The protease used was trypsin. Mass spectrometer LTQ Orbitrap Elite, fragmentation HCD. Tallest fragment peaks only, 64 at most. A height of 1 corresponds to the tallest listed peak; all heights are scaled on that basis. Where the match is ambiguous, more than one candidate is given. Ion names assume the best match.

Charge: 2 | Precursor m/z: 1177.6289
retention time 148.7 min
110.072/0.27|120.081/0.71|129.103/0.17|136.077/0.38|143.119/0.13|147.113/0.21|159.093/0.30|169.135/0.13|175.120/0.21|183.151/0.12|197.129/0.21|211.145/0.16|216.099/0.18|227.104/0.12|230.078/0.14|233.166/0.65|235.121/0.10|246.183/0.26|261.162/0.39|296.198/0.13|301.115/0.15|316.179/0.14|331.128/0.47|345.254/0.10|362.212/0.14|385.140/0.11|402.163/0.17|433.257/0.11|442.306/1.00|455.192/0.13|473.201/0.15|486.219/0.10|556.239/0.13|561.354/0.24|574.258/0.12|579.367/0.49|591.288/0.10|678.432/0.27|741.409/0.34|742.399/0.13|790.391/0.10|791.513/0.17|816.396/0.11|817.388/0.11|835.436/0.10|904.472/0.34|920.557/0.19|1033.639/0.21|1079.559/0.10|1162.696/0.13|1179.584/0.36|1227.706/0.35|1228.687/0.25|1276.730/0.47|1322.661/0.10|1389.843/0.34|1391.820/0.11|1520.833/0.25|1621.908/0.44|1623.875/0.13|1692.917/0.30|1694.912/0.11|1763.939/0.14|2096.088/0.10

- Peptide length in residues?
  The peptide has 21 residues.

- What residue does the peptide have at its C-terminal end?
  Lysine, symbol K.

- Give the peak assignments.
  147.113  y1 +K
246.183  y2 +V
345.254  y3 +V
442.306  y4 +P
579.367  y5 +H
678.432  y6 +V
791.513  y7 +I
920.557  y8 +E
1033.639  y9 +L
1162.696  y10 +E
1276.730  y11 +N
1520.833  y13 +ML
1621.908  y14 +T
1692.917  y15 +A
1763.939  y16 +A
261.162  b2 +FI
362.212  b3 +T
591.288  b5 +ND
129.103  y1-H2O
574.258  b5-NH3
816.396  b8-H2O
817.388  b8-NH3
233.166  a2
169.135  internal PV-CO
197.129  internal PV
216.099  internal TN
230.078  internal ND
235.121  internal HP
296.198  internal PVV
301.115  internal NDA
331.128  internal TND
402.163  internal TNDA
433.257  internal VHPV
486.219  internal NELE
110.072  immonium H
120.081  immonium F

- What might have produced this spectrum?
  {"FITNDAATMLNELEIVHPVVK": "99%"}

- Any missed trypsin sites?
  Missed sites: 0.

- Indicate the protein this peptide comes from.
  T-complex protein 1 subunit theta (CCT8, P47828), residues 63 to 83.

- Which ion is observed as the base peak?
  m/z 442.306 is labelled y4, which refers to the last 4 residues (PVVK), charge 1+.